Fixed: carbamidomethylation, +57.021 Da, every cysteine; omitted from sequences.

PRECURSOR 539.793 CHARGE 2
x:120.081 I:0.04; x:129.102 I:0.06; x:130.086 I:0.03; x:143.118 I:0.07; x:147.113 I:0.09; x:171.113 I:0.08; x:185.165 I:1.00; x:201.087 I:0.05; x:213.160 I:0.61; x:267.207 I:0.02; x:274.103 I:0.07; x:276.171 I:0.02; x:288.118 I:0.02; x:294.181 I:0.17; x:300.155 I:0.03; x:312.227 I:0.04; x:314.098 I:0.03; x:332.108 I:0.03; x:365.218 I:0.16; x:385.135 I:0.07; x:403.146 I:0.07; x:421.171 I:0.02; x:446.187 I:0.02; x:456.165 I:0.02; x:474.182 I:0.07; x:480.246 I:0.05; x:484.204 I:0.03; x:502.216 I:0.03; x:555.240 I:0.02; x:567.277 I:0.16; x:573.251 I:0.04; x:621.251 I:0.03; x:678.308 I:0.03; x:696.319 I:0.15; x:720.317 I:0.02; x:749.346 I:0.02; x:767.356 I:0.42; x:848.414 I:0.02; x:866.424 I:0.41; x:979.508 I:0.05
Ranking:
1. VLVAESDAFK (almost certain)
Modifications: none | Matched intensity: 92% | Protein: Electron transfer flavoprotein subunit alpha (LOC118277287, A0A9R0EQC3) | Protein positions: 75-84 | Organism: Spodoptera frugiperda | Measured neutral mass: 1077.571 Da
What each peak is:
120.08  immonium F
129.10  y_1-H2O
130.09  y_1-NH3
143.12  internal VA-CO
147.11  y_1
171.11  internal VA
185.17  a_2
201.09  internal AE
213.16  b_2
274.10  internal SDA
276.17  y_2-H2O
288.12  internal AES
294.18  y_2
300.16  internal VAE
312.23  b_3
314.10  internal ESD-H2O
332.11  internal ESD
365.22  y_3
403.15  internal AESD
421.17  internal SDAF
480.25  y_4
567.28  y_5
678.31  y_6-H2O
696.32  y_6
749.35  y_7-H2O
767.36  y_7
848.41  y_8-H2O
866.42  y_8
979.51  y_9

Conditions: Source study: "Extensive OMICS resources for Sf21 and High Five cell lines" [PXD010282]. Species listed for the study: Spodoptera frugiperda and Trichoplusia ni. Experimental condition: strain: Sf21; material: cells; extract: tryptic peptides, high pH reversed-phase prefractionated; method: MaxQuant Andromeda peak list, HCD FTMS. Cleavage enzyme: trypsin. Processing: isotope clusters collapsed and converted to charge 1; other peaks left as measured.